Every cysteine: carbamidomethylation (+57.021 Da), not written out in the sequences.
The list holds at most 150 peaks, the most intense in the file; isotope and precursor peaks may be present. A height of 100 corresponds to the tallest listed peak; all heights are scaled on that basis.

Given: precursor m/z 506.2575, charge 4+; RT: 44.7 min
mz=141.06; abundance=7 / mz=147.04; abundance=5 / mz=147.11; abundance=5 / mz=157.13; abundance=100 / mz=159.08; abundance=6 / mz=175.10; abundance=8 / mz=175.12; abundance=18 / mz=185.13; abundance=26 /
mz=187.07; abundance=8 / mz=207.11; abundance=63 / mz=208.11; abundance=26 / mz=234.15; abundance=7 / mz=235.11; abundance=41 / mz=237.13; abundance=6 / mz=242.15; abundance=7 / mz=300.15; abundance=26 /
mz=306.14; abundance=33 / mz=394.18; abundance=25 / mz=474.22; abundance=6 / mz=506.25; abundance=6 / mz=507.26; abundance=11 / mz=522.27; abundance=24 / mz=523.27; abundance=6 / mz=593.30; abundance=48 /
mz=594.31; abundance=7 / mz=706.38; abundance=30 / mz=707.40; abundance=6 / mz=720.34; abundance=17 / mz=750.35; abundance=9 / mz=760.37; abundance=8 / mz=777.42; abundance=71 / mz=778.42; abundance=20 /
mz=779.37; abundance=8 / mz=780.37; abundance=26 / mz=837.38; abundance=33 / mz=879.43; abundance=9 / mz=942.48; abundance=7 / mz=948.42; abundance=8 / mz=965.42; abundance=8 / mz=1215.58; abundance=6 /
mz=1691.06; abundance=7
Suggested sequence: ALADLVHSHIQSNELCSK (prob. 99%)
Mods: only the fixed ones
Calculated mass: 2021.0000 Da
Explained intensity: 35%
Backbone bonds with an ion: 9 of 17
Order taken from the database: A1-L2, A3-V6, H7-S8, H9-I10, N13-L15
Ion assignments:
  147.11 y1
  234.15 y2
  394.18 y3
  750.35 y6
  837.38 y7
  965.42 y8
  1215.58 y10
  720.34 y12^2+
  185.13 b2
  948.42 y8-17
  474.22 y8-18^2+
  157.13 a2
  300.15 int(LAD)

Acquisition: The sample was obtained from Homo sapiens. Proteolytic enzyme: trypsin. Fragmentation: HCD; instrument: Q Exactive HF.